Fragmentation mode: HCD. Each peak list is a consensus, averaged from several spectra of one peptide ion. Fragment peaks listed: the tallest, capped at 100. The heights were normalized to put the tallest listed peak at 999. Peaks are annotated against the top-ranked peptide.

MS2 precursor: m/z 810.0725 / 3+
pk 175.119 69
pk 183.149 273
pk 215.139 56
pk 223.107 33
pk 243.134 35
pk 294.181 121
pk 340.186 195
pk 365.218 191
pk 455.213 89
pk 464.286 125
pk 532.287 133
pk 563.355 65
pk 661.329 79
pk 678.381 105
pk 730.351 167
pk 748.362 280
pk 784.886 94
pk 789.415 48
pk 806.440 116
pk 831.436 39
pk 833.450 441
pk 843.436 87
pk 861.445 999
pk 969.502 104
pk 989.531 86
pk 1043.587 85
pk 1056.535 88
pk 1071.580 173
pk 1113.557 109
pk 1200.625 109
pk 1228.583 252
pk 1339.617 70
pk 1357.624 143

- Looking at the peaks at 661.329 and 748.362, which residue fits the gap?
  The spacing comes out at 87.033. That corresponds to serine (S), residue mass 87.032.

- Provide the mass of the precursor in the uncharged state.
  By the relation M = (m/z − 1.00728) × 3, M is 2427.196 Da.

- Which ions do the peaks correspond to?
  861.445: b7
833.450: a7
748.362: b6
1228.583: y11
340.186: internal PLE
365.218: y3
1071.580: b9
730.351: b13^2+
1357.624: y12
532.287: b4
464.286: y4
294.181: y2
806.440: y7
1113.557: y10
1200.625: b10
678.381: y6
969.502: y8
455.213: internal PLEN(deam)
1056.535: y9
843.436: b7-H2O
1043.587: a9
661.329: b5
1339.617: y12-H2O
563.355: y5
215.139: internal LE-CO
789.415: y7-NH3
243.134: internal LE

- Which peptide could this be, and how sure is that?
  RFLDESLPLEN(deam)GSYQDVVAFK
Probability: 99%

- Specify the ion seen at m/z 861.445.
  mz=861.445; ion=b7; description=the first 7 residues (RFLDESL), charge 1+